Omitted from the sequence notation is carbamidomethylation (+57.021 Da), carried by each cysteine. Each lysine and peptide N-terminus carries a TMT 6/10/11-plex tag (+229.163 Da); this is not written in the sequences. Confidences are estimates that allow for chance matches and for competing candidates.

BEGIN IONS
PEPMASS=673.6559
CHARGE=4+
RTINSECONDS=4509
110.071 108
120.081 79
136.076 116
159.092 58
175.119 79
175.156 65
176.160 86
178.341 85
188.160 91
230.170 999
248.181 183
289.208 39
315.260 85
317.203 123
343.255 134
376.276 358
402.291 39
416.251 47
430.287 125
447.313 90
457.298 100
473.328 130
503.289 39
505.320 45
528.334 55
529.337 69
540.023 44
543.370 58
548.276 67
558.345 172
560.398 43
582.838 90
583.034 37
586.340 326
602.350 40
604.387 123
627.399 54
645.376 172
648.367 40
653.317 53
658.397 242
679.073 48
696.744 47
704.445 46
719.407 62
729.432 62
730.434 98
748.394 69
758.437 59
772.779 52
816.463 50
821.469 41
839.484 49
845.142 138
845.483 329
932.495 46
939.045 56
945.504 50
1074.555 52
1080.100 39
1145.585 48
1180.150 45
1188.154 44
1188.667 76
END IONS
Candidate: SLLDASEEAIKKDLDK
Est. probability: 99%
Chemical formula: C108[13C]16H211N23[15N]4O37; Calculated mass: 2690.5877 Da; Precursor mass error: +2.5 ppm; Cleavages seen: 12 of 15; Protein match: Vinculin (VCL, P18206); Organism: Homo sapiens
Ions assigned: tag ion = 230.170 | a1 = 289.208 | b1 = 317.203 | y1 = 376.276 | a2 = 402.291 | b2 = 430.287 | y8 3+ = 540.023 | b3 = 543.370 | y9 3+ = 583.034 | y3 = 604.387 | b4 = 658.397 | b13 3+ = 696.744 | y4 = 719.407 | b5 = 729.432 | b15 3+ = 772.779 | b6 = 816.463 | b7 = 945.504 | b8 = 1074.555 | b9 = 1145.585

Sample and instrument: Origin (species): Homo sapiens. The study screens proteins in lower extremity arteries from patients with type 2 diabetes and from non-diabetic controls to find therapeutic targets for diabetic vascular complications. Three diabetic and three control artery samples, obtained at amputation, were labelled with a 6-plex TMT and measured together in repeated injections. Conditions of this sample: material: lower extremity artery. The enzyme used for digestion was trypsin. Run on TripleTOF 5600, fragmented with HCD.